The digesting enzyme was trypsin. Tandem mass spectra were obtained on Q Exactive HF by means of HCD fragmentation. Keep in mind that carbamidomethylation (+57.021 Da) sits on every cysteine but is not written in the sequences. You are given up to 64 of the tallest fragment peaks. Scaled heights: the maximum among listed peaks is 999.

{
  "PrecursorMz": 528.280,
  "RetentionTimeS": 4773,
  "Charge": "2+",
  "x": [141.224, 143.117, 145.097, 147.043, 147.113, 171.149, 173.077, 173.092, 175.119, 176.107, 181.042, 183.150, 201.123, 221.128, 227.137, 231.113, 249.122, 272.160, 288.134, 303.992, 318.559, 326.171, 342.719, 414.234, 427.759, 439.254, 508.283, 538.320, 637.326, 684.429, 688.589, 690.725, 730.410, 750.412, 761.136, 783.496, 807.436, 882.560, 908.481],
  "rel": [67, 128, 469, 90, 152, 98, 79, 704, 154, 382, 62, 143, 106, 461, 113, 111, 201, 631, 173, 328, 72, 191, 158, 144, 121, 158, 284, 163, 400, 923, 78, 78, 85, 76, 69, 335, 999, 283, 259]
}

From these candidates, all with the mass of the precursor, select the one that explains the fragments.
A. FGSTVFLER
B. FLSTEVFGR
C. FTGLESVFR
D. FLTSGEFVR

FTGLESVFR, choice C.

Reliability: very strong, 99%
Marked peaks: 175.119 is y1, 221.128 is a2, 231.113 is b2-H2O, 249.122 is b2, 272.160 is TGL internal, 288.134 is b3-H2O, 508.283 is y4, 637.326 is y5, 750.412 is y6, 807.436 is y7, 908.481 is y8